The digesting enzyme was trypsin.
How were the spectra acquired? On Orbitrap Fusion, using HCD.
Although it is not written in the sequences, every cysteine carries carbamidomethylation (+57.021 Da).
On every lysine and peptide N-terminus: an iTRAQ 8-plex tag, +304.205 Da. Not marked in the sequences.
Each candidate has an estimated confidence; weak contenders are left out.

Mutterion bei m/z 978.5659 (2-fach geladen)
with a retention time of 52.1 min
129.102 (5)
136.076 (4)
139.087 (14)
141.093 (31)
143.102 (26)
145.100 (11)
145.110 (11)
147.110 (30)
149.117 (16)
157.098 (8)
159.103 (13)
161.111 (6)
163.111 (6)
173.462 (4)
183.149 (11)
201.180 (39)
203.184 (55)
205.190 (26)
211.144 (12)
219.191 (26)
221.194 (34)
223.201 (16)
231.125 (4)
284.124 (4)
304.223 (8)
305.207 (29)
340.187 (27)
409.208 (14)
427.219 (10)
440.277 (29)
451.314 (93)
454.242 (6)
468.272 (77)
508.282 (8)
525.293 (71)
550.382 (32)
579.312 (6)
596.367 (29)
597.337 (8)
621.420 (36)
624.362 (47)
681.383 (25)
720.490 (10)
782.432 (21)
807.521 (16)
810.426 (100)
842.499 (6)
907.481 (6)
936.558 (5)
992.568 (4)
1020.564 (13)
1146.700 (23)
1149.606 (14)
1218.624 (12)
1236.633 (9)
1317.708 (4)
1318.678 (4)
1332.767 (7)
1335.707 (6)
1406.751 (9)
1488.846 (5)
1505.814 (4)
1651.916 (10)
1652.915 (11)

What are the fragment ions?
y1+ (451.314), y2+ (550.382), y3+ (621.420), y4+ (720.490), y5+ (807.521), y6+ (936.558), y8+ (1146.700), y10+ (1332.767), y12+ (1488.846), b1+ (468.272), b2+ (525.293), b3+ (624.362), b4+ (681.383), b5+ (810.426), b6+ (907.481), b7+ (1020.564), b8+ (1149.606), b9+ (1236.633), b10+ (1335.707), b11+ (1406.751), b12+ (1505.814), b9-H2O+ (1218.624), b10-H2O+ (1317.708), a1+ (440.277), a3+ (596.367), a5+ (782.432), a7+ (992.568), int(GV-CO) (129.102), int(GV) (157.098), int(PL-CO) (183.149), int(PL) (211.144), int(GEP) (284.124), int(EPL) (340.187), int(PLES) (427.219), immonium Y (136.076)

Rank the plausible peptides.
YGVGEPLESVAVK
Certainty: confident, 99%
Close rivals: none close

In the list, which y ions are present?
y1, y2, y3, y4, y5, y6, y8, y10 and y12.

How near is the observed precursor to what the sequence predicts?
The calculated m/z comes out at 978.5667, for an error of -0.8 ppm.

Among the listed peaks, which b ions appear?
b1, b2, b3, b4, b5, b6, b7, b8, b9, b10, b11 and b12.

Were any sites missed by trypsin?
There are none.